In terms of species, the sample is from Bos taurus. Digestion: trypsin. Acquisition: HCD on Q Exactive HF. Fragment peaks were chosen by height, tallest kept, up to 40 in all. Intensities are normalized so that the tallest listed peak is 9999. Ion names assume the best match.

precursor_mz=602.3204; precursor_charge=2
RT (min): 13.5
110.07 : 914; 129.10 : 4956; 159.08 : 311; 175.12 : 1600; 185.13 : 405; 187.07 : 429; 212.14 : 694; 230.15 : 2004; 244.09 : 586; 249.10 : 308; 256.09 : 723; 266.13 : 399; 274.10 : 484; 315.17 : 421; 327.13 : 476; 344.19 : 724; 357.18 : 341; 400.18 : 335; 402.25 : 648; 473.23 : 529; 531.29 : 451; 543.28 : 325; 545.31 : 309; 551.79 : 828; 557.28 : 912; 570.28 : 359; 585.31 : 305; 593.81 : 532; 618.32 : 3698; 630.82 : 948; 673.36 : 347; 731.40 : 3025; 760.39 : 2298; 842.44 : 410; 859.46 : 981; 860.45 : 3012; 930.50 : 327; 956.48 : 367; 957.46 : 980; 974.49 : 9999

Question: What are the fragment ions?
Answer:
- 175.12: y1 +R
- 402.25: y3 +LN
- 531.29: y4 +E
- 618.32: y5 +S
- 731.40: y6 +I
- 860.45: y7 +E
- 974.49: y8 +N
- 551.79: y9(2+) +K
- 230.15: b2 +TK
- 344.19: b3 +N
- 473.23: b4 +E
- 673.36: b6 +IS
- 842.44: y7-18
- 956.48: y8-18
- 957.46: y8-17
- 543.28: y9-17(2+)
- 212.14: b2-18
- 593.81: parent-17(2+)
- 244.09: internal NE
- 357.18: internal NEI

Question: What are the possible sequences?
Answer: TKNEISELNR (99%)

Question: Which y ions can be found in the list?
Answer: y1, y3, y4, y5, y6, y7, y8 and y9.

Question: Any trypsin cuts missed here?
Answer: 1, C-terminal to K2.